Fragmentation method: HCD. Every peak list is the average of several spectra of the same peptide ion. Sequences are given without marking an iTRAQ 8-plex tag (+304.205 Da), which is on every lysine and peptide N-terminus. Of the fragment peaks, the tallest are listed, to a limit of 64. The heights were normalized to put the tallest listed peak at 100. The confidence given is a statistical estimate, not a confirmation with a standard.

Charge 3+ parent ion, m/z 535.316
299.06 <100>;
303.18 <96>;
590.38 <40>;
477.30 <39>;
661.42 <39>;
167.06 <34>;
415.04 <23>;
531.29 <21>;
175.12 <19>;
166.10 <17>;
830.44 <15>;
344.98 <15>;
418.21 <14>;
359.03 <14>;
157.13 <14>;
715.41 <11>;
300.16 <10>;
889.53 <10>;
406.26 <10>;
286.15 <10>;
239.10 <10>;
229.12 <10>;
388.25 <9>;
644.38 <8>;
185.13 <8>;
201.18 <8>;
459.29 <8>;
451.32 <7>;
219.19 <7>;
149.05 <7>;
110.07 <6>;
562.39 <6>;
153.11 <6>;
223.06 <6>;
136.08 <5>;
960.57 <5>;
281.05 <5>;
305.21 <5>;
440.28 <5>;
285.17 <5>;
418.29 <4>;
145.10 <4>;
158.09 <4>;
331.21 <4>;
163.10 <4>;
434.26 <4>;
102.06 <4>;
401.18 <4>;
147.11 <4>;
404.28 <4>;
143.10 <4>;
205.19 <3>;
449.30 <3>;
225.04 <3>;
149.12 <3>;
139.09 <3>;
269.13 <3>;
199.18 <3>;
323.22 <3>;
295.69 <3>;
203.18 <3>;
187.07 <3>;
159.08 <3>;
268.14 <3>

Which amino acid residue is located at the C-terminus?
Arginine, symbol R.

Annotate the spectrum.
  175.12 y1
  303.18 y2
  418.21 y3
  531.29 y4
  644.38 y5
  715.41 y6
  830.44 y7
  406.26 b1
  477.30 b2
  590.38 b3
  661.42 b4
  889.53 b6
  960.57 b7
  158.09 y1-NH3
  285.17 y2-H2O
  286.15 y2-NH3
  401.18 y3-NH3
  459.29 b2-H2O
  449.30 a2
  562.39 a3
  157.13 int(AL-CO)
  159.08 int(DA-CO)
  185.13 int(AL)
  187.07 int(DA)
  229.12 int(ID)
  300.16 int(AID)
  305.21 whole tag

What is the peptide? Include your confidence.
TALAIDAIIN[Deamidated]QR
P(correct): 99%

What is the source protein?
ATP synthase subunit alpha (atpA, P0ABB0), residues 176 to 187.